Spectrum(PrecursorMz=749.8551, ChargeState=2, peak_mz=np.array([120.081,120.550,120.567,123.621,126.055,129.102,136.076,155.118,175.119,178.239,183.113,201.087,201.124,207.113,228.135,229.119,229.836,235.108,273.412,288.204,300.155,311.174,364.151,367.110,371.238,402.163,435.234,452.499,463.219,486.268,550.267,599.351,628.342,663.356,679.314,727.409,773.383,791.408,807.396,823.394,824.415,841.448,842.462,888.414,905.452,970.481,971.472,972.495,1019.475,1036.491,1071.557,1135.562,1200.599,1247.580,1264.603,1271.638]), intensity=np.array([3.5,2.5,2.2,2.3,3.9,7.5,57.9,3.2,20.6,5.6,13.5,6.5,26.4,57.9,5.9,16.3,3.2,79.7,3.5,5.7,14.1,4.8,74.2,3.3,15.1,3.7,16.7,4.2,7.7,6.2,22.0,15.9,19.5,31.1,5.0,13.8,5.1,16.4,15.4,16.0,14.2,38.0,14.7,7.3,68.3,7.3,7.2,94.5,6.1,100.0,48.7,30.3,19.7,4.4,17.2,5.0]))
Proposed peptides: {"YAEVMNQLDM[+15.9949]LR": 0.99}
Explained intensity: 84%
Backbone bonds with an ion: 10 of 11
Residues the ladder does not order: Y1-A2
Peak annotations: 136.076 is imm. Y, 175.119 is y1+, 201.087 is int AE, 201.124 is int EV-CO, 207.113 is a2+, 229.119 is int EV, 235.108 is b2+, 288.204 is y2+, 300.155 is int AEV, 364.151 is b3+, 371.238 is y3-CH4SO+, 435.234 is y3+, 463.219 is b4+, 486.268 is y4-CH4SO+, 550.267 is y4+, 599.351 is y5-CH4SO+, 663.356 is y5+, 727.409 is y6-CH4SO+, 791.408 is y6+, 841.448 is y7-CH4SO+, 905.452 is y7+, 972.495 is y8-CH4SO+, 1019.475 is y8-NH3+, 1036.491 is y8+, 1071.557 is y9-CH4SO+, 1135.562 is y9+, 1200.599 is y10-CH4SO+, 1247.580 is y10-NH3+, 1264.603 is y10+, 1271.638 is y11-CH4SO+

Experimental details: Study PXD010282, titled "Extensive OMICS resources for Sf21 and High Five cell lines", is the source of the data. The study's record names Spodoptera frugiperda and Trichoplusia ni. Sample conditions: strain: High Five; material: cells; extract: tryptic peptides, high pH reversed-phase prefractionated; method: MaxQuant Andromeda peak list, HCD FTMS. Digestion protease: trypsin. Multiply charged fragments may be listed at their singly charged m/z, since the data were charge-deconvoluted.